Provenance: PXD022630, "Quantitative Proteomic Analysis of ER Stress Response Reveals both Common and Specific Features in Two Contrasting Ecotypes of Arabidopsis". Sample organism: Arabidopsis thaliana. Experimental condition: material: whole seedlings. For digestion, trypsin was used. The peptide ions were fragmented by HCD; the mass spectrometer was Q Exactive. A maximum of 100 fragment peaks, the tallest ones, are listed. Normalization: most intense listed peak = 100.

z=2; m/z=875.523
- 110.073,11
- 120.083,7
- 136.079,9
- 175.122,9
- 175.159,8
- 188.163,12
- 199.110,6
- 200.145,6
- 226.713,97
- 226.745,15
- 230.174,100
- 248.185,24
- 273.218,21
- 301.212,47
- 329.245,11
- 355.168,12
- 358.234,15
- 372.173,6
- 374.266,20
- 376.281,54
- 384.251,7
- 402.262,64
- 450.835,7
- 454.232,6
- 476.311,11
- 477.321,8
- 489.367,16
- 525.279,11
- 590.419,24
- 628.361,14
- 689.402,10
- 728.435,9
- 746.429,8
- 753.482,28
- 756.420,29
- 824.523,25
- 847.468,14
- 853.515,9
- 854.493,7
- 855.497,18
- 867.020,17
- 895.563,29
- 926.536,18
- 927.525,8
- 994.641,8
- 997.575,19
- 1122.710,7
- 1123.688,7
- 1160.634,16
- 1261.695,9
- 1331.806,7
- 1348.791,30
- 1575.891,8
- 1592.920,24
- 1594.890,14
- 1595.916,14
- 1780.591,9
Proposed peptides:
1. [TMT6plex]-ATPEQVAAYTLK[TMT6plex], probability 99%
Molecular formula: C74[13C]8H134N16[15N]2O23
Theoretical neutral mass: 1749.0078 Da
Matched intensity: 64%
Backbone bonds with an ion: 10 of 11
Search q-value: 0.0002
Neutral mass: 1749.031 Da
Peak annotations:
y1 +K[TMT6plex] 376.28
y2 +L 489.37
y3 +T 590.42
y4 +Y 753.48
y5 +A 824.52
y6 +A 895.56
y7 +V 994.64
y8 +Q 1122.71
y10 +PE 1348.79
b1 +[TMT6plex]-A 301.21
b2 +T 402.26
b4 +PE 628.36
b5 +Q 756.42
b6 +V 855.50
b7 +A 926.54
b8 +A 997.58
b9 +Y 1160.63
b10 +T 1261.70
b2-H2O 384.25
a1 273.22
a2 374.27
a5 728.44
p-NH3++ 867.02
internal TP 199.11
internal PEQ 355.17
internal PEQV 454.23
internal PEQVA 525.28
immonium Y 136.08
whole tag 230.17
b7 13C 927.53